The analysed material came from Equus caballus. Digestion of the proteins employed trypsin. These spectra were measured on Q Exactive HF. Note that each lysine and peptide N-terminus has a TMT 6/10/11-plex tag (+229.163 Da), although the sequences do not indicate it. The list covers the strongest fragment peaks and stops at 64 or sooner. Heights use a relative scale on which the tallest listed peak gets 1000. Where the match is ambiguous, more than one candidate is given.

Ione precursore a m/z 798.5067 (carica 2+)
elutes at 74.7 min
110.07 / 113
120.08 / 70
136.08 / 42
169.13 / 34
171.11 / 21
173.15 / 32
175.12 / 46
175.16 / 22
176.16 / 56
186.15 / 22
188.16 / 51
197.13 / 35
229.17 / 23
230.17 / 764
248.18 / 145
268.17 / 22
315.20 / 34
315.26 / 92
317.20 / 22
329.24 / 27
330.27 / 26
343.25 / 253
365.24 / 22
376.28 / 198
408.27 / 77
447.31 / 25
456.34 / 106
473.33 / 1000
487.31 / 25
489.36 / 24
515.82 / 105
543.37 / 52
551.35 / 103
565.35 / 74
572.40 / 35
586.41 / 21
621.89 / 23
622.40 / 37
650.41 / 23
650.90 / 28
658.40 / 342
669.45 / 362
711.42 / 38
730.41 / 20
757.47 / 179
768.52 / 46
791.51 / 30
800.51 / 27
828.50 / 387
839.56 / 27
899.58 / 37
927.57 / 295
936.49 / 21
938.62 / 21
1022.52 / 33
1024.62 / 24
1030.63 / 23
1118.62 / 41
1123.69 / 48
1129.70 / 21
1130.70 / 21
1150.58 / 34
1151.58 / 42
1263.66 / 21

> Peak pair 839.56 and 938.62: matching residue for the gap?
The gap equals 99.06 and corresponds to valine (V), which has a residue mass of 99.07.

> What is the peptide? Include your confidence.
{"LLSDVAVPVPK": "almost certain"}

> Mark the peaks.
internal VP-CO (169.13), internal VA (171.11), internal VP (197.13), whole tag (230.17), internal AVP (268.17), a1 (315.26), b1 (343.25), y1 (376.28), b2 (456.34), y2 (473.33), b3 (543.37), y3 (572.40), b4 (658.40), y4 (669.45), b5 (757.47), y5 (768.52), a6 (800.51), b6 (828.50), y6 (839.56), a7 (899.58), b7 (927.57), y7 (938.62), b8 (1024.62), b9 (1123.69)